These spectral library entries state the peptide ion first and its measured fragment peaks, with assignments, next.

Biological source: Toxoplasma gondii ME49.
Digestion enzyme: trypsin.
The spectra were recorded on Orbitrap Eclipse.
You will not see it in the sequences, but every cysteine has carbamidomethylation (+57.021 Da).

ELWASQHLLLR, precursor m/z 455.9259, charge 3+
101.07 8% imm Q
102.05 7% a1
105.07 5%
110.07 20% imm H
120.08 28%
129.10 6%
130.06 12%
132.08 9%
136.08 7%
141.07 4%
141.10 4%
158.09 8% y1-NH3
159.09 100% imm W
170.06 19%
170.12 4%
175.12 31% y1
181.52 5%
183.15 6%
187.09 15%
197.13 32%
211.14 5%
215.14 50% a2
216.10 5% internal SQ
219.15 10%
225.12 6% b2-H2O
227.18 4% internal LL
230.13 8% internal WA-CO
247.14 4%
249.10 5%
251.15 6% internal HL
258.12 7% internal WA
271.18 4% y2-NH3
272.17 6%
288.20 12% y2
326.22 30% y5^2
353.16 4% internal SQH
362.18 5%
369.54 12%
381.24 12%
381.74 14% y6-NH3^2
396.20 5%
401.29 31% y3
407.24 7%
411.21 8% b3-H2O
419.24 9%
424.19 6% internal ASQH
433.76 28% y7^2
460.28 9% y8-H2O^2
469.28 48% y8^2
514.37 50% y4
532.33 7%
537.28 5%
553.81 28% y9-NH3^2
562.32 11% y9^2
583.88 6%
651.43 62% y5
663.38 9%
664.39 23%
742.46 8%
762.46 6% y6-NH3
763.45 4%
779.49 15% y6
866.52 34% y7
937.55 20% y8
Confidence in the match: almost certain, 99%

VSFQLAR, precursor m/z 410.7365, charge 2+
72.08 79% imm V
72.09 3%
84.04 7% imm Q-NH3
84.08 10%
86.10 65% imm L/I
101.07 12% imm Q
102.05 3%
110.07 5%
112.09 3% imm R-NH3
116.07 3%
120.08 64% imm F
129.07 6%
129.10 21%
130.09 3%
136.08 5%
141.10 4%
147.11 4%
157.13 4% internal LA-CO
158.09 8% y1-NH3
159.11 24% a2
165.10 8%
169.10 3% b2-H2O
175.12 34% y1
183.11 4%
185.13 3% internal LA
187.11 14% b2
187.15 3%
199.18 11%
201.12 13%
204.13 9%
207.11 20% internal SF-CO
215.14 7%
229.13 4% y2-NH3
230.15 3%
233.17 3%
235.11 5% internal SF
235.15 3%
243.13 8%
244.09 4%
246.16 12% y2
276.13 13% internal FQ
276.17 3%
286.14 3%
288.20 9%
317.22 5%
329.18 3%
342.21 7% y3-NH3
359.24 30% y3
363.17 7% internal SFQ
388.22 4%
417.25 5%
464.29 3%
469.29 6% y4-H2O
470.27 18% y4-NH3
476.25 3% internal SFQL
487.30 40% y4
546.29 14%
634.37 63% y5
674.38 8%
703.39 7% y6-H2O
704.37 3% y6-NH3
721.40 100% y6
731.39 5%
775.43 16%
Confidence in the match: almost certain, 99%

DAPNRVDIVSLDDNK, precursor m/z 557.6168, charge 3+
120.08 49%
129.10 53% y1-H2O
130.09 15% y1-NH3
136.08 45%
147.11 39% y1
159.08 45% a2
159.11 20%
173.13 18%
175.12 19%
187.07 16% b2
187.11 21%
201.12 37%
229.12 18%
233.16 15%
235.14 23%
258.15 15%
260.20 12%
261.16 32% y2
263.14 10%
275.17 12%
291.65 36%
348.19 10%
364.21 16%
376.18 16% y3
390.17 21%
474.76 11%
491.21 29% y4
503.34 15%
504.33 10%
508.73 13%
529.34 16%
535.98 20%
536.32 30%
574.33 25%
582.30 28% b11-NH3^2
604.29 24% y5
643.35 15%
653.34 10% b6
660.26 10%
666.39 57%
687.44 11%
691.33 100% y6
693.37 10%
695.39 34% internal PNRVDI
727.41 49%
734.37 12% y13-NH3^2
737.38 28%
742.89 72% y13^2
765.46 44%
768.37 53% b7
786.51 12%
790.40 30% y7
791.40 38%
792.40 43%
794.45 17%
807.32 15%
814.44 26%
851.45 27%
881.46 61% b8
904.47 15%
927.53 16%
935.38 11%
994.58 11%
1224.63 11%
Confidence in the match: almost certain, 99%